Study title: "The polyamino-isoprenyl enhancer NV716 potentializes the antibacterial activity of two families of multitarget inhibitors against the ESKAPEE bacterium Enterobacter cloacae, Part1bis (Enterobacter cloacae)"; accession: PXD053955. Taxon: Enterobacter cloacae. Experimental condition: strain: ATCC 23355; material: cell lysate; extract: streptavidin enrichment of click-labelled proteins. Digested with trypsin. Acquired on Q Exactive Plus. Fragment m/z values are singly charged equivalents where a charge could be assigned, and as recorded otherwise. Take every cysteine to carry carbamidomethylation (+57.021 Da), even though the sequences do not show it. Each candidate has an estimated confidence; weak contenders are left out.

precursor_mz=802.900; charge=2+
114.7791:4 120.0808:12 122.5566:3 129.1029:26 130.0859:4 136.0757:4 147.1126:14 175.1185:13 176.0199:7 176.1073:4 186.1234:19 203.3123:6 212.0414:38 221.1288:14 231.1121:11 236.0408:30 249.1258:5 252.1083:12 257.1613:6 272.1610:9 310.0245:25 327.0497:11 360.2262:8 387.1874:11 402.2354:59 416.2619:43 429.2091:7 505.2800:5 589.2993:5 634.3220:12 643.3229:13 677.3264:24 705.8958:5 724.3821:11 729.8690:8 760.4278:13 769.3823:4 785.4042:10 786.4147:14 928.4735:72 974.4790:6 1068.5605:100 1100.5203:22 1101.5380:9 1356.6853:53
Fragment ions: 147.1126: y1 +K, 360.2262: y3 +NV, 589.2993: y5 +ND, 928.4735: y8 +PLE, 1100.5203: y10 +GD, 643.3229: y12++ +GK, 1356.6853: y13 +A, 249.1258: b2 +FT, 505.2800: b5 +AGK, 677.3264: b7 +GD, 129.1029: y1-H2O, 130.0859: y1-NH3, 634.3220: y12-H2O++, 231.1121: b2-H2O, 221.1288: a2, 257.1613: internal AGK, 120.0808: imm F
Interpretation: FTAGKGDPLENDNVK (confidence 0.99)
PTMs: none | Molecular formula: C69H109N19O25 | Bonds covered: 7 of 14 | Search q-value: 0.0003